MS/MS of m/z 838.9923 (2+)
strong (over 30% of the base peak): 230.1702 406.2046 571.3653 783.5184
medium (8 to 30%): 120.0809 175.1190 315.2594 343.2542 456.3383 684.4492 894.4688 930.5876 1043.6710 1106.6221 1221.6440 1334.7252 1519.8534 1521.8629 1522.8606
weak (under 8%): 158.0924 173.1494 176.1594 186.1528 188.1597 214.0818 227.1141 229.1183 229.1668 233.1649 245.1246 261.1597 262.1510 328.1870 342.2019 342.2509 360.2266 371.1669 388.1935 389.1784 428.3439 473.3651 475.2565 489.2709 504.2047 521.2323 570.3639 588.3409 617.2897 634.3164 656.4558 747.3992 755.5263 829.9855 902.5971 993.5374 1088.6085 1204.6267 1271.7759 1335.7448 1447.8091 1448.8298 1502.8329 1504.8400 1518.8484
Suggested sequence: [+229.1629]-LLDLVFLLDGSSR - almost certain
Elemental formula: C74[13C]4H130N17[15N]O22
Calculated monoisotopic mass: 1675.9712 Da
Explained intensity: 87%
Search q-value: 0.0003
Source protein: von Willebrand factor (VWF, P04275)
Protein positions: 1275-1287
Organism: Homo sapiens
Ion assignments: imm(F) (120.0809); y1-NH3 (158.0924); y1 (175.1190); int(LD) (229.1183); cleaved tag (230.1702); int(FL-CO) (233.1649); y2-NH3 (245.1246); int(FL) (261.1597); y2 (262.1510); a1 (315.2594); int(DLV) (328.1870); int(LDL) (342.2019); b1 (343.2542); int(LVF) (360.2266); y4-H2O (388.1935); y4-NH3 (389.1784); y4 (406.2046); a2 (428.3439); b2 (456.3383); int(DLVF) (475.2565); int(FLLD) (489.2709); y5-NH3 (504.2047); y5 (521.2323); b3 (571.3653); y6-NH3 (617.2897); y6 (634.3164); a4 (656.4558); b4 (684.4492); y7 (747.3992); a5 (755.5263); b5 (783.5184); parent-H2O++ (829.9855); y8 (894.4688); a6 (902.5971); b6 (930.5876); y9 (993.5374); b7 (1043.6710); y10-H2O (1088.6085); y10 (1106.6221); y11-NH3 (1204.6267); y11 (1221.6440); b9 (1271.7759); y12 (1334.7252)

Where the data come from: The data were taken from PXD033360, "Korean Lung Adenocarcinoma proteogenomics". Species of origin: Homo sapiens. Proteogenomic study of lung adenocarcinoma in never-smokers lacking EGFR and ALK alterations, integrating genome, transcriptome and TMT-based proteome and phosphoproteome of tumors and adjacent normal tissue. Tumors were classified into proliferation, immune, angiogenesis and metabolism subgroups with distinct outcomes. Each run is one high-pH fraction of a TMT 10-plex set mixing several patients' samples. Sample conditions: material: lung tissue; clinical group: never-smoker lung adenocarcinoma without EGFR or ALK alteration; extract: tryptic peptides, high-pH reversed-phase fraction, global proteome; fraction: 5. The peptides result from digestion with trypsin. The spectra come from Q Exactive, and fragmentation was by HCD.